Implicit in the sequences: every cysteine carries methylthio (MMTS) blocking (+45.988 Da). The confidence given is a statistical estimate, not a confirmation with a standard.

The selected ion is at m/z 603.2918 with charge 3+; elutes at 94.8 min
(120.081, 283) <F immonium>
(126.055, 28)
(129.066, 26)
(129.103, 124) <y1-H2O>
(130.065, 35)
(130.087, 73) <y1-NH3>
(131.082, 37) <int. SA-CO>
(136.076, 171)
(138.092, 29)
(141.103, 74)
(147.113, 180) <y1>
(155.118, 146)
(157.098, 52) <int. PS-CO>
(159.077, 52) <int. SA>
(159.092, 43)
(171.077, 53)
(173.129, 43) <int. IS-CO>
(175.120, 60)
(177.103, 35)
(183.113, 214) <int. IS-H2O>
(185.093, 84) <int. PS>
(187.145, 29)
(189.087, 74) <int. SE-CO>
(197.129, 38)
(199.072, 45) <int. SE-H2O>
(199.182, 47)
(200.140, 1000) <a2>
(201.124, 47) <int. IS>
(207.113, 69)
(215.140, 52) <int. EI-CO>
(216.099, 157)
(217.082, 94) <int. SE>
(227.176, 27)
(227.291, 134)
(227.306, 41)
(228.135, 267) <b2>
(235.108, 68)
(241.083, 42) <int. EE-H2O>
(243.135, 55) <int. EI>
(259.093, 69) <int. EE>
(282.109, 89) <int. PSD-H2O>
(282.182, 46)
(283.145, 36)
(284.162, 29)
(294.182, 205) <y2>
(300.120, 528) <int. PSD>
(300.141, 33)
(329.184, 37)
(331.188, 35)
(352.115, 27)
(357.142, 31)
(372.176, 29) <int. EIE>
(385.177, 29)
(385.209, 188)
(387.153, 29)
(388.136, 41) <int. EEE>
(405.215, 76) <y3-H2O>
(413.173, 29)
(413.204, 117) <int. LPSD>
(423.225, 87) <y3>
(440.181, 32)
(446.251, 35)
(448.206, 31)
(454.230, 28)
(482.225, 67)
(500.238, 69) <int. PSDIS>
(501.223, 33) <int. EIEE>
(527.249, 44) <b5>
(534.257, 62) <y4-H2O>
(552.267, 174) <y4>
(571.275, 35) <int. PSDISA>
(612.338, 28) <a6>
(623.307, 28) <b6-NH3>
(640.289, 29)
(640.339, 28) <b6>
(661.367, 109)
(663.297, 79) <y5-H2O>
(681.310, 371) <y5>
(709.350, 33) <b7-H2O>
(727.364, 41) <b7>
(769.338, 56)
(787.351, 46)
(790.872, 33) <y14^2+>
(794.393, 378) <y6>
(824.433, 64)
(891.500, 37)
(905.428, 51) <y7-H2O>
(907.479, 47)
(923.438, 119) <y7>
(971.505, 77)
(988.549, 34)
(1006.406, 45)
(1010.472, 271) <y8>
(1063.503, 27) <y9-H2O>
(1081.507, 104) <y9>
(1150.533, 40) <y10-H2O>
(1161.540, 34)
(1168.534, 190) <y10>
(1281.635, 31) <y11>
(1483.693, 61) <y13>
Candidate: NLPSDISASEIEEEFK (prob. 0.99)
Formula: C78H122N18O31
Theoretical neutral mass: 1806.8523 Da
Backbone bonds with an ion: 13 of 15
Measured neutral mass: 1806.854 Da
Order taken from the database: N1-L2, S4-D5

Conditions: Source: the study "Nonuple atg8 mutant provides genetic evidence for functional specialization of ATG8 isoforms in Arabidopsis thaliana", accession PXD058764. Material from Arabidopsis thaliana was analysed. Conditions of this sample: strain: Col-0; material: seedlings, 7-day-old; extract: streptavidin pull-down of biotinylated proteins, on-bead trypsin digest. Enzymatic digestion was performed using trypsin. How were the spectra acquired? On Orbitrap Exploris 480, using HCD.